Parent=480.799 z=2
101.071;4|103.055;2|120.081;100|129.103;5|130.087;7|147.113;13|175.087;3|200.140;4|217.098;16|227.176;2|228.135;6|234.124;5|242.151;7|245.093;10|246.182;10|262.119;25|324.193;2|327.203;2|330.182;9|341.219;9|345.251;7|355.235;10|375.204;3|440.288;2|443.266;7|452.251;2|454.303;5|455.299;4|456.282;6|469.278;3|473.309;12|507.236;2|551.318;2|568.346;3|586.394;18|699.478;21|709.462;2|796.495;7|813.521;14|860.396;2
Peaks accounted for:
mz,ion
147.113,y1 +K
246.182,y2 +V
345.251,y3 +V
473.309,y4 +Q
586.394,y5 +L
699.478,y6 +L
813.521,y7 +N
262.119,b2 +FN
375.204,b3 +L
129.103,y1-H2O
130.087,y1-NH3
455.299,y4-H2O
456.282,y4-NH3
796.495,y7-NH3
245.093,b2-NH3
234.124,a2
200.140,int NL-CO
227.176,int LL
228.135,int NL
242.151,int LQ
327.203,int QVV
341.219,int NLL
355.235,int LLQ
440.288,int LQVV
454.303,int LLQV
469.278,int NLLQ
101.071,Imm-Q
120.081,Imm-F
Likeliest peptide: FNLLQVVK
Reliability: near certain, 99%
Alternative assignments: nothing close
Modifications: none; Formula: C46H77N11O11; Cleavages seen: 7 of 7; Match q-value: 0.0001; Measured neutral mass: 959.583 Da

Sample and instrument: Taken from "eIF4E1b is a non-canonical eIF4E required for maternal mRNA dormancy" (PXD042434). The material is from Danio rerio. The peptides come from proteins digested with trypsin. Fragmented by HCD.